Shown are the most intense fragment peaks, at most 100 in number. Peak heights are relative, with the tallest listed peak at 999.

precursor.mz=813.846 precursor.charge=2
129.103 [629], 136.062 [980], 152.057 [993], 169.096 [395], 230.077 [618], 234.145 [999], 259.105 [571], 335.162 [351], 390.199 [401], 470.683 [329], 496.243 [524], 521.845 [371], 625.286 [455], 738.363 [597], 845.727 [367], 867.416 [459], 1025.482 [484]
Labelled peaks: 234.145 is y2, 496.243 is y4, 625.286 is y5, 867.416 is y7, 1025.482 is y9, 259.105 is b3, 129.103 is y1-H2O, 230.077 is internal ND
First choice: SGNDGGNSAEIEFDSK (confidence 90%)
Modified residues: none; Chemical formula: C65H99N19O30; Calculated mass: 1625.6805 Da; Matched intensity: 50%; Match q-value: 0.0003; Protein: GPI anchored protein, putative (AFUA_4G09600, Q4WPK6); Position in protein: 507-522; Observed mass: 1625.677 Da; Specificity: one end was not made by the enzyme; Order taken from the database: S1-N3, D4-N7, S8-A9, E10-I11, F13-D14, S15-K16

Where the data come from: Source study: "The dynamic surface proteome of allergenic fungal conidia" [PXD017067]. Proteins were digested with trypsin. Source instrument: Q Exactive.